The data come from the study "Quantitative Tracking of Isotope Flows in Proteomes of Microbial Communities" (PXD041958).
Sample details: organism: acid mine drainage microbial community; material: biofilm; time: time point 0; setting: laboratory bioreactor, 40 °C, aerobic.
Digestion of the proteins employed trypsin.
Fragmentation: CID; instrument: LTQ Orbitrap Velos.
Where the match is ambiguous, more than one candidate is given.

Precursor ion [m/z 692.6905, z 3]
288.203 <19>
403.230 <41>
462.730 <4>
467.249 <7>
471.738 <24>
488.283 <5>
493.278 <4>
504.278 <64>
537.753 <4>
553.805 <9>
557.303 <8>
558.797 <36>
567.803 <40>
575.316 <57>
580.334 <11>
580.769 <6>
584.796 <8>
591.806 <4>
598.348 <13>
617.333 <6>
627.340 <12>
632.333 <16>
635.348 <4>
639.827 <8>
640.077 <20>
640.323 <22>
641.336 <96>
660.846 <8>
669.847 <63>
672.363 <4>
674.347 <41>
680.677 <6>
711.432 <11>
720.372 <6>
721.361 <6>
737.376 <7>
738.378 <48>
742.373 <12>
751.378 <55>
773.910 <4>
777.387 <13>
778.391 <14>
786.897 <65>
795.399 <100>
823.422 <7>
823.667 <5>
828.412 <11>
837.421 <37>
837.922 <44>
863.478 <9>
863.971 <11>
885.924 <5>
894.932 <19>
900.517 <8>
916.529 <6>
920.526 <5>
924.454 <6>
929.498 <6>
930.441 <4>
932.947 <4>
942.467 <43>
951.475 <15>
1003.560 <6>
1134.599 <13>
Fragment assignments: 795.399 [y7], 641.336 [b12^2+], 786.897 [b15^2+], 504.278 [y4], 669.847 [b13^2+], 575.316 [y5], 751.378 [b14^2+], 738.378 [y6], 837.922 [b16^2+ isotope], 942.467 [y8], 403.230 [y3], 567.803 [b11^2+], 837.421 [b16^2+], 558.797 [b11-H2O^2+], 471.738 [y8^2+], 894.932 [b17^2+], 288.203 [y2], 632.333 [b12-H2O^2+], 951.475 [b18^2+], 777.387 [y7-H2O], 1134.599 [b11], 742.373 [b14-H2O^2+], 828.412 [b16-H2O^2+], 557.303 [y5-H2O], 660.846 [b13-H2O^2+], 720.372 [y6-H2O], 721.361 [y13^2+], 1003.560 [b10], 924.454 [y8-H2O], 580.769 [y10^2+], 916.529 [b9], 885.924 [b17-H2O^2+], 635.348 [b6], 493.278 [b10-H2O^2+], 462.730 [y8-H2O^2+]
Proposed peptide: VIDAHVPLASMFGYATDLR (0.99)
Modified residues: none
Theoretical neutral mass: 2075.0510 Da
Mass error: -0.6 ppm
Intensity explained: 78%
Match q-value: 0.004
Neutral mass: 2075.050 Da